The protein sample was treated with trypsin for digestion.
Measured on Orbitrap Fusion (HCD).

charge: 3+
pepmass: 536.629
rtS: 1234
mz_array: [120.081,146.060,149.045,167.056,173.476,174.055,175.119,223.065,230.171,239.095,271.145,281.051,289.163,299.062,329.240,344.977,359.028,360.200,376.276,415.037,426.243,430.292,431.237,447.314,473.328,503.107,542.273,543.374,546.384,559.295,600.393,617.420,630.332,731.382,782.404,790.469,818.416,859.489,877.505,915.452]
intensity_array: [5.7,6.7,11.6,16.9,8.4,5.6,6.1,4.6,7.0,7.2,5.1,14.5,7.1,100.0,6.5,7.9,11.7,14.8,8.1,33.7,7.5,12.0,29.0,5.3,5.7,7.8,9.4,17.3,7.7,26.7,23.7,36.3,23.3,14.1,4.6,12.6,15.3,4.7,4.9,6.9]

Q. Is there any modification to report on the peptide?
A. Yes. To be listed: a TMT 6/10/11-plex tag on the N-terminus and oxidation to kynurenine on W5.

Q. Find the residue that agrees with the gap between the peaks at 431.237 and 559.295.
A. Observed difference: 128.058. Matching residue: glutamine (Q). Residue mass: 128.059.

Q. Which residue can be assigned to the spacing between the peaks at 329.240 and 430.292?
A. The residue matching the gap of 101.052 is threonine (T), residue mass 101.048.

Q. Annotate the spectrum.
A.
y5: 431.237
y6: 559.295
b4: 600.393
y7: 630.332
b3: 543.374
y9: 818.416
y4: 360.200
y8: 731.382
b5: 790.469
b2: 430.292
y6-NH3: 542.273
y3: 289.163
intact tag: 230.171
b1: 329.240
y1: 175.119
b6: 877.505
b6-H2O: 859.489

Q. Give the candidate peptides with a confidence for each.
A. [TMT6plex]-VTLGW[Trp->Kynurenin]STAQAAGGR
Estimated confidence: 90%

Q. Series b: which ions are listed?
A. b1, b2, b3, b4, b5 and b6.

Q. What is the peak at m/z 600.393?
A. For m/z 600.393, the assignment is b4: the first 4 residues (VTLG), charge 1+.

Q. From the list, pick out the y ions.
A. y1, y3, y4, y5, y6, y7, y8 and y9.

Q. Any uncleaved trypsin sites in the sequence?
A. None present.